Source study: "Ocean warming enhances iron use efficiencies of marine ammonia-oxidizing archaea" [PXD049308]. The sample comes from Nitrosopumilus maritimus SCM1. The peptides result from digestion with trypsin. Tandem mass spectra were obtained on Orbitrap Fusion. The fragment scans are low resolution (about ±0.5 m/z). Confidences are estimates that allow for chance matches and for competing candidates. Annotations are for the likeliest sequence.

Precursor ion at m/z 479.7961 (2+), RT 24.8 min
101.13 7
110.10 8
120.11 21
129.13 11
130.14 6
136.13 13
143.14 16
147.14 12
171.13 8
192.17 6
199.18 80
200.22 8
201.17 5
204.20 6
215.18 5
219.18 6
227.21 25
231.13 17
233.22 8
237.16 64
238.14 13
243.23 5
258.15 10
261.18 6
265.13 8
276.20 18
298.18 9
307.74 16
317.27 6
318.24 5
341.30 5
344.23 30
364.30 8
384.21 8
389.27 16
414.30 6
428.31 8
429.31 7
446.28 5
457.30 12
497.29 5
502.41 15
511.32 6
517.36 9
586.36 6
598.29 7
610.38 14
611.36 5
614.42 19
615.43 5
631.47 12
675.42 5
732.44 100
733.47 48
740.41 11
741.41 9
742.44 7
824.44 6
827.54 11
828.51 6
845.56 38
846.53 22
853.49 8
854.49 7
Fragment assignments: y1 147.14 | y2 276.20 | y3 389.27 | y4 502.41 | y5 631.47 | y6 732.44 | y7 845.56 | b2 227.21 | b4 457.30 | y1-H2O 129.13 | y2-H2O 258.15 | y5-NH3 614.42 | y7-H2O 827.54 | a2 199.18 | y5-NH3+i 615.43 | y6+i 733.47 | y7+i 846.53
Suggested sequence: ILTELIEK (99%)
Modifications: none | Chemical formula: C44H79N9O14 | Theoretical neutral mass: 957.5746 Da | Bonds covered: 7 of 7 | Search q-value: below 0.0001 | Protein: S-methyl-5'-thioadenosine phosphorylase (mtnP, A9A3N5) | Measured neutral mass: 957.578 Da | Order not shown by the fragments: none